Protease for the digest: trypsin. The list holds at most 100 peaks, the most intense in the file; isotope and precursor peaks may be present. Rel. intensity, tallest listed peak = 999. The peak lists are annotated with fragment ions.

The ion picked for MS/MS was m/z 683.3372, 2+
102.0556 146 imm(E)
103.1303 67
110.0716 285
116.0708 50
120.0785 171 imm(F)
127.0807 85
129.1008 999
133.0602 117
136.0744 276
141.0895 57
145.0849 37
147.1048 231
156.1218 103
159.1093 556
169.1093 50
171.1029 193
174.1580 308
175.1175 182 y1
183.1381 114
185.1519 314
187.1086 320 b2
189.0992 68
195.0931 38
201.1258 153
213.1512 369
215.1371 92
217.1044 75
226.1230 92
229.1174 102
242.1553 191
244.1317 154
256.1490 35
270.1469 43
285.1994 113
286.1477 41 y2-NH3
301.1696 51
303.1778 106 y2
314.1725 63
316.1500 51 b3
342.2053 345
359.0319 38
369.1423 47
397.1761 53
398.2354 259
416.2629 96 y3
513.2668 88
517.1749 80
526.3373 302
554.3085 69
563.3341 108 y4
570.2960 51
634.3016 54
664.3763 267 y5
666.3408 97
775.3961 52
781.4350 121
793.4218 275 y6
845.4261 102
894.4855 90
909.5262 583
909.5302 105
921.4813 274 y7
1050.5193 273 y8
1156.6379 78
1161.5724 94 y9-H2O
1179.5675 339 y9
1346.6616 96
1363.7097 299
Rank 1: SVEEQETFIQR, firm
Modified residues: none
Calculated mass: 1364.6572 Da
Error: +1.9 ppm
Share of listed intensity explained: 24%
Bond coverage: 9 of 10
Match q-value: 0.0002
Neutral mass: 1364.660 Da
Residues the ladder does not order: S1-V2